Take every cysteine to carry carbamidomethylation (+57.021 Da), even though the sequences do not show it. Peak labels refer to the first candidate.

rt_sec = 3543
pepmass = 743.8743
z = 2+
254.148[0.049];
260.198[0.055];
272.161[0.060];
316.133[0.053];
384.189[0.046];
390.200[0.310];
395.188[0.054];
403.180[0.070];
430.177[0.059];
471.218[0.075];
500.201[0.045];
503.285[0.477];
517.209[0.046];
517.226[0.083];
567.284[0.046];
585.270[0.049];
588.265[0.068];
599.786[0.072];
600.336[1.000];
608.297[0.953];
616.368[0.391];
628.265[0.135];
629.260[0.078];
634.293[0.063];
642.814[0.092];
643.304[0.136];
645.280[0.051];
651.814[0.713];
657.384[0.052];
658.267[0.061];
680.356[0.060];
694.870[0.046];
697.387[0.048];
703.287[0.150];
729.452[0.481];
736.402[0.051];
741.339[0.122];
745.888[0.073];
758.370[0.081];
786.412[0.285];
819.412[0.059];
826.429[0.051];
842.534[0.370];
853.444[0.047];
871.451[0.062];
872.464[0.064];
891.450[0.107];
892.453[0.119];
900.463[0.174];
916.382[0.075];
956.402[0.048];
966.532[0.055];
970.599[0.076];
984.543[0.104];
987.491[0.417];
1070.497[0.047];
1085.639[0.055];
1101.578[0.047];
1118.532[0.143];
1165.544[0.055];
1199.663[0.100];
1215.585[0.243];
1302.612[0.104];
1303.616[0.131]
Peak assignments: y2 at 260.198 | y4 at 503.285 | y5 at 600.336 | y6 at 786.412 | y7 at 900.463 | y8 at 987.491 | y9 at 1118.532 | y10 at 1215.585 | y10++ at 608.297 | b3 at 272.161 | y10-NH3++ at 599.786 | b3-H2O at 254.148 | int. PMS at 316.133 | int. PMSN at 430.177
Plausible peptides:
1. SIAPMSNWPQDLK 99%
PTMs: none | Molecular formula: C66H103N17O20S | Calculated mass: 1485.7286 Da | Precursor mass error: +3.7 ppm | Neutral mass: 1485.734 Da | Cleavage: one end was not made by the enzyme

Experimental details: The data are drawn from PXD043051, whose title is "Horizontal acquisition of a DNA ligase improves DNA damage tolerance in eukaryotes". Taxon: Adineta vaga. Conditions of this sample: material: whole animal soluble protein extract. The protease used was trypsin. Run on timsTOF Pro.